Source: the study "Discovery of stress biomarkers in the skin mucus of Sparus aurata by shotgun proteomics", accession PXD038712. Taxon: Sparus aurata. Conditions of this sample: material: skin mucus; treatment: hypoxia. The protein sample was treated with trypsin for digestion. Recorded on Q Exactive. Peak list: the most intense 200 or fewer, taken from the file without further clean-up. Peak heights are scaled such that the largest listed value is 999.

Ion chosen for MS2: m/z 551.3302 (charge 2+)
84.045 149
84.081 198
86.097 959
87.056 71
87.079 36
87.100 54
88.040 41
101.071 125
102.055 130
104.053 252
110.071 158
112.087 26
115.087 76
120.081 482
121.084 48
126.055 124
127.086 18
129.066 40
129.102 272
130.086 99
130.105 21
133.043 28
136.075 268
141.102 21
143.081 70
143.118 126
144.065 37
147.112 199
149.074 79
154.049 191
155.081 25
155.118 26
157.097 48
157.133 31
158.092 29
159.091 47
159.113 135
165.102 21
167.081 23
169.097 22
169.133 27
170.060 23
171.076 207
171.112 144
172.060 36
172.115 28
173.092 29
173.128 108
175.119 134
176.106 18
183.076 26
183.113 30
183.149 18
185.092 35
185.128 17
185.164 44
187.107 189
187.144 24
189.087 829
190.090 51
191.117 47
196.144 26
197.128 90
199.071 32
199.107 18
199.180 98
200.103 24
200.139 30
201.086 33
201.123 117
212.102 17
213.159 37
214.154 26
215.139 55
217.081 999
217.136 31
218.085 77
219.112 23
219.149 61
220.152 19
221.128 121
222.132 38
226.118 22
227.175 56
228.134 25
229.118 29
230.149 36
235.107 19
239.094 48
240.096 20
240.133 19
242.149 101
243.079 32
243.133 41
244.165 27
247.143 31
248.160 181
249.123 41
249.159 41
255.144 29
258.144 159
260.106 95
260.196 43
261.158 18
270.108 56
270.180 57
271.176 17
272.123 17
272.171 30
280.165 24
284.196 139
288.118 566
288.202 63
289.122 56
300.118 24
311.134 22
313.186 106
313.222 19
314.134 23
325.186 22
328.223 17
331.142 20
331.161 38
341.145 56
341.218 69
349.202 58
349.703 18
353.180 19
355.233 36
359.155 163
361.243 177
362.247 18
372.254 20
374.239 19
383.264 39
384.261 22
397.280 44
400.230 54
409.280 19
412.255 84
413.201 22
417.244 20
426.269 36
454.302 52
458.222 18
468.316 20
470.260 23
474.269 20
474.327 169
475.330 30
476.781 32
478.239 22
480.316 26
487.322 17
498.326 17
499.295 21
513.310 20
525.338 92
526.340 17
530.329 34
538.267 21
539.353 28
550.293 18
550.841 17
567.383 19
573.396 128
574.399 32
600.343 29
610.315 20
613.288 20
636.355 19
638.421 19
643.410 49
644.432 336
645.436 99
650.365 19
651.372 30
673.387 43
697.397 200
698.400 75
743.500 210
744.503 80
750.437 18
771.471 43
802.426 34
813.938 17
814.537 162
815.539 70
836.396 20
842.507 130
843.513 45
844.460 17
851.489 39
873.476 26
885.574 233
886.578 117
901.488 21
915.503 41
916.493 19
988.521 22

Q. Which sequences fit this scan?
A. SEAAVAVLLTK, 0.99

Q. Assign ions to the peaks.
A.
- 84.05: Imm-E-H2O
- 84.08: Imm-K-NH3
- 86.10: Imm-L/I
- 87.10: Imm-L/I M+1
- 102.06: Imm-E
- 115.09: internal AA-CO
- 129.10: y1-H2O
- 130.09: y1-NH3
- 130.11: y1-H2O M+1
- 143.08: internal AA
- 143.12: internal AV-CO
- 147.11: y1
- 171.11: internal AV
- 172.12: internal AV M+1
- 173.09: internal EA-CO
- 183.08: internal EA-H2O
- 185.16: internal VL-CO
- 187.14: internal LT-CO
- 189.09: a2
- 190.09: a2 M+1
- 197.13: internal LT-H2O
- 199.07: b2-H2O
- 199.18: internal LL-CO
- 201.09: internal EA
- 213.16: internal VL
- 215.14: internal LT
- 217.08: b2
- 218.09: b2 M+1
- 227.18: internal LL
- 230.15: y2-H2O
- 242.15: internal AAV
- 248.16: y2
- 270.11: b3-H2O
- 270.18: internal VAV
- 272.12: internal EAA
- 284.20: internal AVL
- 288.12: b3
- 289.12: b3 M+1
- 313.19: internal AAVA
- 328.22: internal LLT
- 331.16: a4
- 341.15: b4-H2O
- 341.22: internal AVAV
- 359.16: b4
- 361.24: y3
- 362.25: y3 M+1
- 372.25: y7++
- 383.26: internal VAVL
- 397.28: internal AVLL
- 458.22: b5
- 474.33: y4
- 475.33: y4 M+1
- 499.30: y10-NH3++
- 573.40: y5
- 574.40: y5 M+1
- 610.32: b7-H2O
- 644.43: y6
- 645.44: y6 M+1
- 743.50: y7
- 744.50: y7 M+1
- 814.54: y8
- 815.54: y8 M+1
- 885.57: y9
- 886.58: y9 M+1

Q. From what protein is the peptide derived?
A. Fatty acid synthase (FASN, A0A671VFH0), residues 225 to 235.

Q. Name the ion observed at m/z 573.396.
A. The signal at m/z 573.396 corresponds to y5, namely the last 5 residues (VLLTK), charge 1+.